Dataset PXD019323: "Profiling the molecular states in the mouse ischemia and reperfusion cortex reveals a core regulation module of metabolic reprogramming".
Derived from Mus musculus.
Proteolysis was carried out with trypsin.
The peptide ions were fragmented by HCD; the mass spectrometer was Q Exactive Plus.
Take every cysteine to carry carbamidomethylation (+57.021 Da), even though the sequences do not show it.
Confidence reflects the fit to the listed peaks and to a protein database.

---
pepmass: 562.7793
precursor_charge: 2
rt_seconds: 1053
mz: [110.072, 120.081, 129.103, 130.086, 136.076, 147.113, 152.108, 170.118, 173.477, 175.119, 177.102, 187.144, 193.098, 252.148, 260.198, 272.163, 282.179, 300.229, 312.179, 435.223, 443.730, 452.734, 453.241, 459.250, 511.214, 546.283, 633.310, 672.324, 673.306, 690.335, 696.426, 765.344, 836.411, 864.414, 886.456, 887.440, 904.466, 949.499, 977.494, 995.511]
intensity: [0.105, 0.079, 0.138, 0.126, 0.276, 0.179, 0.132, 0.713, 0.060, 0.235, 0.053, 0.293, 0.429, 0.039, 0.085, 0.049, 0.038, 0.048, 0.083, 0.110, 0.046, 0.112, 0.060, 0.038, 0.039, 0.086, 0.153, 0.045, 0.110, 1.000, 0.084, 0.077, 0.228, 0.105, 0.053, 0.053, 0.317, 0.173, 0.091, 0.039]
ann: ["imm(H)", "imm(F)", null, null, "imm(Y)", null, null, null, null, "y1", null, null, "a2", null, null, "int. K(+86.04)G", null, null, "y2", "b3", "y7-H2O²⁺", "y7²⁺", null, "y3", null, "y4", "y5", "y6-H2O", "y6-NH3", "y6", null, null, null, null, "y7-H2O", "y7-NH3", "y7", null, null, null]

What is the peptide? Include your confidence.
GYK(+86.04)GSSFHR
Estimated confidence: strong, 90%
Lower-ranked matches: nothing close